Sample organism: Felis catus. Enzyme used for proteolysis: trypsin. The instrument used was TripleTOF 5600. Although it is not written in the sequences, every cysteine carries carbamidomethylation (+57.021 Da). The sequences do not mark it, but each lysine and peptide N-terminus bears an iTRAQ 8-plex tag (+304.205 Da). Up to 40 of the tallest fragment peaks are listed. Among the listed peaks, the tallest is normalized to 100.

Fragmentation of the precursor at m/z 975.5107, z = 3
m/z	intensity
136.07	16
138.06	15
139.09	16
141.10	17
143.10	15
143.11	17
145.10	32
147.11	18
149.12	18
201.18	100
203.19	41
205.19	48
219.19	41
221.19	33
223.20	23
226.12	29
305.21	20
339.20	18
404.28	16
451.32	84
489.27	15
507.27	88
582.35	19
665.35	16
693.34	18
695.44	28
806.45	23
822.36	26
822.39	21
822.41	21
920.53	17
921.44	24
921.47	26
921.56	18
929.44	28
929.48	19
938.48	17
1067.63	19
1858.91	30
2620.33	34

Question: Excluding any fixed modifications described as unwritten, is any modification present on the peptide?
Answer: Nope.

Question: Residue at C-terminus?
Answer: Residue: lysine (K).

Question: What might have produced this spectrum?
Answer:
#1 SDWEVKEEMDFPQLMK (prob. 99%)

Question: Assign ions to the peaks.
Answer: {"intact tag": 305.21, "PQL internal": 339.20, "y1": 451.32, "b2": 507.27, "y2": 582.35, "a3": 665.35, "b3": 693.34, "y3": 695.44, "b4": 822.39, "y5": 920.53, "b5": 921.47, "b10(2+)": 929.48, "y6": 1067.63}

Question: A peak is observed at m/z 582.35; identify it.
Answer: The ion at m/z 582.35 is y2, corresponding to the last 2 residues (MK), charge 1+.

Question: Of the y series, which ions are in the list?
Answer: y1, y2, y3, y5 and y6.

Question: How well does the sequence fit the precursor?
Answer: theoretical_mz=975.5149; error=-4.3 ppm.